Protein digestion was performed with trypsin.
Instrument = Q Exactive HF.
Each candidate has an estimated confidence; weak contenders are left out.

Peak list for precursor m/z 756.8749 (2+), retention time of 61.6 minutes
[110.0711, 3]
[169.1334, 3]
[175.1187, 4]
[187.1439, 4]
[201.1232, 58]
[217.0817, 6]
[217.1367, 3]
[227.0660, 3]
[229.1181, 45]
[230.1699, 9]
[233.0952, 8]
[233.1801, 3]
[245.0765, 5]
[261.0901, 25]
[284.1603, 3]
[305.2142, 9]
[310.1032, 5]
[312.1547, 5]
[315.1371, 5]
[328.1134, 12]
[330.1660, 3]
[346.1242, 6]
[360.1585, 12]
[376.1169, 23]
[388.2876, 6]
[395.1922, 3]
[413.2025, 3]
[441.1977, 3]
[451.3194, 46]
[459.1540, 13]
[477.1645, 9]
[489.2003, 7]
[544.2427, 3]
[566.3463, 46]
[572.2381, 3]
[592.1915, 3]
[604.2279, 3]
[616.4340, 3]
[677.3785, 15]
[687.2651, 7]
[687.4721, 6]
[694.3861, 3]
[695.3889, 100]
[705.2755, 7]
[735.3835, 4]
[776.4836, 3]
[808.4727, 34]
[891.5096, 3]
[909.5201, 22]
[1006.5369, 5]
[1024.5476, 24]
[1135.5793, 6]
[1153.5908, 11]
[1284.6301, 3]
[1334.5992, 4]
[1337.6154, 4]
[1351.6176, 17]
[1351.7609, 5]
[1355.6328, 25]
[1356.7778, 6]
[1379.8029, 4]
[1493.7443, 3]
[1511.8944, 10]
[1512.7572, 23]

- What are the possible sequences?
  * DIMEDTIEDK[TMTpro] (99%)

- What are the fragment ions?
  a2	201.1232
DT internal	217.0817
ED-H2O internal	227.0660
b2	229.1181
ME-CO internal	233.0952
ED internal	245.0765
ME internal	261.0901
tag ion	305.2142
DTI-H2O internal	312.1547
EDT-H2O internal	328.1134
DTI internal	330.1660
EDT internal	346.1242
b3	360.1585
MED internal	376.1169
y1	451.3194
MEDT internal	477.1645
b4	489.2003
y2	566.3463
b5	604.2279
y3-H2O	677.3785
b6-H2O	687.2651
y3	695.3889
b6	705.2755
y4	808.4727
y5-H2O	891.5096
y5	909.5201
y6-H2O	1006.5369
y6	1024.5476
y7-H2O	1135.5793
y7	1153.5908
y8	1284.6301

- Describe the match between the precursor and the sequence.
  A theoretical m/z of 756.8748 puts the error at +0.2 ppm.